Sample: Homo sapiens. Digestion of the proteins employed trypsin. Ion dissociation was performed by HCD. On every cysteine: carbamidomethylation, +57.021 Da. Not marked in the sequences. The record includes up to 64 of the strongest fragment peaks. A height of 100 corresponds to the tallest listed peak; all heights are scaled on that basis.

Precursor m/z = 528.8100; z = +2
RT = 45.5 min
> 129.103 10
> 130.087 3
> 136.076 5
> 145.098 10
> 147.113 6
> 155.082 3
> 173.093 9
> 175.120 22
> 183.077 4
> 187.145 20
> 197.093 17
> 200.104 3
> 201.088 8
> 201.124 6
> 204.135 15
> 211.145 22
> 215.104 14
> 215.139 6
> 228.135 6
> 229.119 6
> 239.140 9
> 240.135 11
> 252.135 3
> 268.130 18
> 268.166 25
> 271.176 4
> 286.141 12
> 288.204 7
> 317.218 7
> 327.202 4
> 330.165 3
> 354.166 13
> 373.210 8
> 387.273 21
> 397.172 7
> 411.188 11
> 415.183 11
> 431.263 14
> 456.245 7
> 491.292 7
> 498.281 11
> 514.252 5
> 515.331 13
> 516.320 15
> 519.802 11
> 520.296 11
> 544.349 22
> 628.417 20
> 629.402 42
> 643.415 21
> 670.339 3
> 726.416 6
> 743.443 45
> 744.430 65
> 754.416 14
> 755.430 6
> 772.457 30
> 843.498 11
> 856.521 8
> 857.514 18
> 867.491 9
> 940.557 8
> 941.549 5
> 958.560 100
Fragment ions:
175.120 y1 +R
288.204 y2 +I
387.273 y3 +V
515.331 y4 +Q
628.417 y5 +L
743.443 y6 +D
856.521 y7 +L
201.088 b2 +[+42.0106]-GT
670.339 b6
271.176 y2-NH3
726.416 y6-NH3
940.557 y8-NH3
183.077 b2-H2O
411.188 b4-H2O
173.093 a2
519.802 p-H2O++
520.296 p-NH3++
330.165 int(TLD)
456.245 int(DLQV)
Best match: [+42.0106]-GTLDLQVIR
Chance of being right: 90%
Modifications: acetylation on the N-terminus
Chemical formula: C46H81N13O15
Calculated monoisotopic mass: 1055.5975 Da
Taxon: Homo sapiens